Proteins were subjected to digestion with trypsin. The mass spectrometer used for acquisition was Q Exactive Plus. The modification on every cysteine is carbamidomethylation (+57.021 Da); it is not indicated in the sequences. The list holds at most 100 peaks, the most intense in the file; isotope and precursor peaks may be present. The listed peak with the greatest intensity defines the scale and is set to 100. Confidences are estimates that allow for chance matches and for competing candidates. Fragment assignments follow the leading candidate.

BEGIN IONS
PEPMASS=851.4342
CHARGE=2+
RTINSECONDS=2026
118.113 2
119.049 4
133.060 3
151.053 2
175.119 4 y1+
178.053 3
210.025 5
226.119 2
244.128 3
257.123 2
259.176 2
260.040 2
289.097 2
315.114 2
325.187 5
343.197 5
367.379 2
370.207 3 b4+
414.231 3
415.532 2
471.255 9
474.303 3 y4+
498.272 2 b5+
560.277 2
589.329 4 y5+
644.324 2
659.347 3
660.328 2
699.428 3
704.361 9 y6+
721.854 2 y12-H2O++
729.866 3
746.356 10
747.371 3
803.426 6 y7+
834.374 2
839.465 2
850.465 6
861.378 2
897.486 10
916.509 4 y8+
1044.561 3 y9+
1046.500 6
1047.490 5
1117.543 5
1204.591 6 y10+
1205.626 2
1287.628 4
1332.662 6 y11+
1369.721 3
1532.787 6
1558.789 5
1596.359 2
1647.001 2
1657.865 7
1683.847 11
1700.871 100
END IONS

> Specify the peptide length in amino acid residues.
Peptide length = 15 residues.

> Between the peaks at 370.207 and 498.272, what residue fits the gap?
Spacing 128.065 -> glutamine (Q), residue mass 128.059.

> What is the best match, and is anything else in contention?
LGAQQCQLVDDSLVR (99%)